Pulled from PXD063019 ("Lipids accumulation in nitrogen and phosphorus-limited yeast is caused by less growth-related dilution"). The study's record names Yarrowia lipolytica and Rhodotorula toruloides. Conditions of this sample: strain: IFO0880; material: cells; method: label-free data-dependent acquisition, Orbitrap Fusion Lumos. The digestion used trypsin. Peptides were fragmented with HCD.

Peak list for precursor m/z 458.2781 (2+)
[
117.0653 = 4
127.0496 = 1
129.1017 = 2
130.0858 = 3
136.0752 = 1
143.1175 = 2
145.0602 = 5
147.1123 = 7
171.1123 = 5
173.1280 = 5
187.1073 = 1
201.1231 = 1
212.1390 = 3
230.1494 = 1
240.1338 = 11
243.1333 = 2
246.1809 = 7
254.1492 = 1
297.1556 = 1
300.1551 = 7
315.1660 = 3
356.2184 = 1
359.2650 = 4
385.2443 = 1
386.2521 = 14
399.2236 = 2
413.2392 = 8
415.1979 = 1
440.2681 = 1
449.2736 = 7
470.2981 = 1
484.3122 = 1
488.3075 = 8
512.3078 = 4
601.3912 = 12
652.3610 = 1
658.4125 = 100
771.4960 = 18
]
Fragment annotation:
  147.1123 y(1) +K
  246.1809 y(2) +V
  359.2650 y(3) +I
  488.3075 y(4) +E
  601.3912 y(5) +I
  658.4125 y(6) +G
  771.4960 y(7) +I
  386.2521 y(7)++
  145.0602 b(2) +GS
  315.1660 b(4) +IG
  129.1017 y(1)-H2O
  130.0858 y(1)-NH3
  470.2981 y(4)-H2O
  127.0496 b(2)-H2O
  240.1338 b(3)-H2O
  297.1556 b(4)-H2O
  652.3610 b(7)-H2O
  117.0653 a(2)
  230.1494 a(3)
  449.2736 p-H2O++
  143.1175 int(IG-CO)
  171.1123 int(IG)
  173.1280 int(SI-CO)
  201.1231 int(SI)
  243.1333 int(IE)
  300.1551 int(GIE)
  356.2184 int(IEI)
  413.2392 int(IGIE)
Best match: GSIGIEIVK (near certain, 99%)
Mods: none
Precursor mass error: -2.2 ppm
Share of listed intensity explained: 93%
Measured neutral mass: 914.542 Da